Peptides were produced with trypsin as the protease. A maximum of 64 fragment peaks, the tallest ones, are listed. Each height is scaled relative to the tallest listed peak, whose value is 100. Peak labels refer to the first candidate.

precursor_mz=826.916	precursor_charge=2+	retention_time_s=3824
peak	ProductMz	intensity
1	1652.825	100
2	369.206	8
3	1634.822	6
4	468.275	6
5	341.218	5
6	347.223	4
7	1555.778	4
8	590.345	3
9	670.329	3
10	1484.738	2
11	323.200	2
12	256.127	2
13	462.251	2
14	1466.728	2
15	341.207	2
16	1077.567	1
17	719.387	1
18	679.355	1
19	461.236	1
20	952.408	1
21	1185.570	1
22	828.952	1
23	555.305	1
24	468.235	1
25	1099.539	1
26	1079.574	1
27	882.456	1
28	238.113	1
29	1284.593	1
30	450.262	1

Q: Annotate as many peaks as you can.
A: y3 (347.223), y4 (462.251), y5 (590.345), y6 (719.387), y7 (882.456), y10 (1185.570), y13 (1484.738), y14 (1555.778), b3 (256.127), b4 (369.206), b5 (468.275), b6 (555.305), b7 (670.329), y13-H2O (1466.728), b3-H2O (238.113), b5-H2O (450.262), precursor (1652.825)

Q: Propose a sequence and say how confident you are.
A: PASLVSDTYEKDLSK
Confidence: almost certain
Other possibilities: none in contention

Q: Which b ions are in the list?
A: b3, b4, b5, b6 and b7.

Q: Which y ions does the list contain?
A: y3, y4, y5, y6, y7, y10, y13 and y14.

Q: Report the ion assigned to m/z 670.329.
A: The peak at m/z 670.329 belongs to b7, i.e. the first 7 residues (PASLVSD), charge 1+.

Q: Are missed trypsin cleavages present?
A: Missed sites: 1, after K11.